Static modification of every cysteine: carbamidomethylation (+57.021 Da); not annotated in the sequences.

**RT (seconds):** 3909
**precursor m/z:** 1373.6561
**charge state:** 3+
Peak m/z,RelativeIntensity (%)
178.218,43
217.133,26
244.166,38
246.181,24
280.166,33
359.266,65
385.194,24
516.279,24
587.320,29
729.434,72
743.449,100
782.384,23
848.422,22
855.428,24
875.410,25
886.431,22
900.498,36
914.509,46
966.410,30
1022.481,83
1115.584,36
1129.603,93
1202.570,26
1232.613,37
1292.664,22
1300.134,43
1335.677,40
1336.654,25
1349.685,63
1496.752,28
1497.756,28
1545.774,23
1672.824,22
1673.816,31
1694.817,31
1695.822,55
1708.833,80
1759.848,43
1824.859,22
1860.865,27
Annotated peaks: {"y2 +VK": 246.181, "y3 +L": 359.266, "y6 +PCI": 729.434, "y8 +GN": 900.498, "y10 +SQ": 1115.584, "y12 +GY": 1335.677, "y15 +PDF": 1694.817, "b5": 516.279, "b6 +A": 587.320, "b8 +CQ": 875.410, "b9 +F": 1022.481, "b11 +PI": 1232.613, "y15 isotope": 1695.822}
Best match: GPVYVACQFPISLLQACSGM(ox)NDPDFGYSQGNPCILVK (strong, 90%)
Formula: C181H276N46O56S4
Monoisotopic mass: 4117.9046 Da
Precursor error: +10.2 ppm
Intensity explained: 36%
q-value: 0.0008
From protein: Sodium/potassium-transporting ATPase subunit beta-3 (ATP1B3, P54709)
Protein positions: 138-174
Measured neutral mass: 4117.946 Da
Order not fixed by the main ion series: G1-V5, C7-Q8, P10-I11, S12-D22, P23-F25, G26-Y27, S28-Q29, G30-N31, P32-I34, V36-K37

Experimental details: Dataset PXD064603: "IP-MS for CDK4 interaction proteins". The sample under study is from Homo sapiens. Experimental condition: strain: HEK-293T; material: cells; genotype: Flag empty vector; treatment: anti-Flag immunoprecipitation; time: 48 h after transfection; extract: Flag M2-agarose pull-down, SDS-PAGE. The proteins underwent trypsin digestion. The fragmentation method was HCD, and the measurements were made on Orbitrap Fusion Lumos.